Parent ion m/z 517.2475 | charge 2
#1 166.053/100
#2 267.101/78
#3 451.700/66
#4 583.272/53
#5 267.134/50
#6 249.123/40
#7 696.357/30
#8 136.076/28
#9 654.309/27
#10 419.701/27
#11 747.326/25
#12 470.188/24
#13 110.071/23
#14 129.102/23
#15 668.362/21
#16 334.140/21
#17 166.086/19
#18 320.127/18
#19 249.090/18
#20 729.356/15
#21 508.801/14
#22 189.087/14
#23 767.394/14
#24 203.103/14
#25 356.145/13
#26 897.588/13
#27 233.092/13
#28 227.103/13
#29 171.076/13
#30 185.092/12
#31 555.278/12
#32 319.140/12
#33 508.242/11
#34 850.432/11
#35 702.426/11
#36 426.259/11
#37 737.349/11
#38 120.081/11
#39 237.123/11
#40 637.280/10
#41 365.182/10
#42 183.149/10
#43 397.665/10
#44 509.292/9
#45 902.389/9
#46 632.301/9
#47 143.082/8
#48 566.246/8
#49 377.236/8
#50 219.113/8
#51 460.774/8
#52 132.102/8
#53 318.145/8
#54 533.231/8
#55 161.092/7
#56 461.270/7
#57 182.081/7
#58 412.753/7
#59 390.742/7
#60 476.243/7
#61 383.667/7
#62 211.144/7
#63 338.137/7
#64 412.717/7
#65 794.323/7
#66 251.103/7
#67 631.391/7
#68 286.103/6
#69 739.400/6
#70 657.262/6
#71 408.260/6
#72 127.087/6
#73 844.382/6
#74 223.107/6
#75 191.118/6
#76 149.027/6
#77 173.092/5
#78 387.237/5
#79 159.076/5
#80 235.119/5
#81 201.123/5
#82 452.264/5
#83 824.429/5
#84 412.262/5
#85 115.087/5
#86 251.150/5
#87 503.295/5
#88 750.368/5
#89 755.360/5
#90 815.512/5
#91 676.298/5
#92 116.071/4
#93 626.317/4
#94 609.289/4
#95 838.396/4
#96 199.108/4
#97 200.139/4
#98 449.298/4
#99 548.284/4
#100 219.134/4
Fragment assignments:
ion	m/z
y1	166.053
a2	183.149
y2-CH4SO	203.103
b2	211.144
y2-H2O	249.090
y2	267.101
y3-H2O	320.127
y3	338.137
int PEE	356.145
int PEEN	470.188
p-H2O²⁺	508.242
a5	555.278
b5-NH3	566.246
b5	583.272
int PEENIA	654.309
a6	668.362
y6-H2O	676.298
b6	696.357
a7	739.400
b7-NH3	750.368
b7	767.394
b8-H2O	850.432
y8-H2O	902.389
Best candidate: IPEENIATM(+15.99)
ID confidence: 99%
Mods: oxidation on M9
Molecular formula: C43H72N10O17S
Bond coverage: 5 of 8
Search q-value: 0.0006
From protein: BTB/POZ domain-containing protein 9 (BTBD9, Q96Q07)
Protein's organism: Homo sapiens
Neutral mass: 1032.480 Da
Order taken from the database: I1-P2, E3-N5

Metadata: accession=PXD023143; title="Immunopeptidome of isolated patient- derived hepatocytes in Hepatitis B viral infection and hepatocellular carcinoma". Species sampled: Homo sapiens. Recorded for this sample: extract: HLA-I bound peptides (immunoprecipitation). Enzyme: none (no digestion step). Data were collected with HCD fragmentation on Orbitrap Fusion Lumos.